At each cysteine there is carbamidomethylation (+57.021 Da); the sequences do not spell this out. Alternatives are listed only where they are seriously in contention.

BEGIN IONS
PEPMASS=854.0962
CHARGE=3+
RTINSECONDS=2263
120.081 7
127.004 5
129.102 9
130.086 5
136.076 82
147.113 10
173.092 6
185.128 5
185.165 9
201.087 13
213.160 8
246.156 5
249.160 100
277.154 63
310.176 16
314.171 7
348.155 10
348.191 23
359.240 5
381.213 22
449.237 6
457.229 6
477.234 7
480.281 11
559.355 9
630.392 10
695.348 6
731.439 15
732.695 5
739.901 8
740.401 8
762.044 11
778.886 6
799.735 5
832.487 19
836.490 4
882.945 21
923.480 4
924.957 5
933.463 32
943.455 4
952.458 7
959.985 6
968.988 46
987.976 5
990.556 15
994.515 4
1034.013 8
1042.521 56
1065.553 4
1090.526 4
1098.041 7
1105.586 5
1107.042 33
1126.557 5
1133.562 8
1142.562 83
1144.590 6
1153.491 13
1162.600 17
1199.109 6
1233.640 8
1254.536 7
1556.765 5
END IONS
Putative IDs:
- YLAEFATGNDRKEAAENSLVAYK [99%]
Formula: C113H174N30O38
Calculated monoisotopic mass: 2559.2605 Da
Share of listed intensity explained: 80%
Bond coverage: 15 of 22
Neutral mass: 2559.267 Da
Ion assignments:
- 147.113: y1
- 310.176: y2
- 381.213: y3
- 480.281: y4
- 923.480: y8
- 994.515: y9
- 1065.553: y10
- 739.901: y13^2
- 882.945: y16^2
- 933.463: y17^2
- 968.988: y18^2
- 1042.521: y19^2
- 1107.042: y20^2
- 1142.562: y21^2
- 762.044: y21^3
- 1199.109: y22^2
- 799.735: y22^3
- 277.154: b2
- 348.191: b3
- 477.234: b4
- 1090.526: b20^2
- 129.102: y1-18
- 130.086: y1-17
- 924.957: y17-17^2
- 959.985: y18-18^2
- 1034.013: y19-17^2
- 1098.041: y20-18^2
- 1133.562: y21-18^2
- 249.160: a2
- 449.237: a4
- 173.092: internal AT
- 185.128: internal LA
- 185.165: internal LV-28
- 201.087: internal AE
- 213.160: internal LV
- 314.171: internal LAE
- 348.155: internal AEF
- 120.081: immonium F
- 136.076: immonium Y
- 740.401: y13^2 M+1

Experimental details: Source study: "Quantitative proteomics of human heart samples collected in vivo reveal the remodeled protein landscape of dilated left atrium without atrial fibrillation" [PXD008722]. The sample is from Homo sapiens. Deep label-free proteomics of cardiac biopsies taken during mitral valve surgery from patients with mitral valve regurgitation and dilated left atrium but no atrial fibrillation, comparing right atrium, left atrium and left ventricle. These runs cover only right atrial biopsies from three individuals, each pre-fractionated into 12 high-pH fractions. The sample: material: right atrium biopsy; clinical group: mitral valve regurgitation; fraction: 7. Digestion of the proteins employed trypsin. Mass spectrometer: Q Exactive. Fragmentation method: HCD.